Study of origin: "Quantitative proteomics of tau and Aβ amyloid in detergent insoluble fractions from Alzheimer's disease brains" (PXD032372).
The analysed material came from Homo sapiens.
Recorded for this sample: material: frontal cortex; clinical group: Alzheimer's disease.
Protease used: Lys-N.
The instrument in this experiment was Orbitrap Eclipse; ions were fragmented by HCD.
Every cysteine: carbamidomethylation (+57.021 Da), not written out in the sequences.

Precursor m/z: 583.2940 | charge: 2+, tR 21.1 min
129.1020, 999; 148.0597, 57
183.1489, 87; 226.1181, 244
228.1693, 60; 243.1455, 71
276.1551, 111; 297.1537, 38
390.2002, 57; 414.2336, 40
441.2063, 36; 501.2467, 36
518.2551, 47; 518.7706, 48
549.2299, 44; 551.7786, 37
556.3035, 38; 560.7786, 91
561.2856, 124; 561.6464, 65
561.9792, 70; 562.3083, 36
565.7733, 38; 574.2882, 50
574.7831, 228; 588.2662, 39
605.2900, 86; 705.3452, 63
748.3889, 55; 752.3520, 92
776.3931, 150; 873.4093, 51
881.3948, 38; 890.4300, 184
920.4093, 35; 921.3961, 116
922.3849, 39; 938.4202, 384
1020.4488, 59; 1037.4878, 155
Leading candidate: KVGEFSGANKE (firm, 99%)
Calculated monoisotopic mass: 1164.5775 Da | Share of listed intensity explained: 52% | Backbone bonds with an ion: 10 of 10 | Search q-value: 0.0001 | Source protein: Thioredoxin (TXN, P10599) | Location: 85-95 | Residues the ladder does not order: none
Ions assigned: 148.06 is y1, 276.16 is y2, 390.20 is y3, 518.26 is y5, 605.29 is y6, 752.35 is y7, 881.39 is y8, 441.21 is y8++, 938.42 is y9, 1037.49 is y10, 228.17 is b2, 414.23 is b4, 705.35 is b7, 776.39 is b8, 890.43 is b9, 588.27 is y6-NH3, 920.41 is y9-H2O, 921.40 is y9-NH3, 1020.45 is y10-NH3, 873.41 is b9-NH3, 501.25 is b10-NH3++, 574.29 is precursor-H2O++, 574.78 is precursor-NH3++, 243.15 is int NK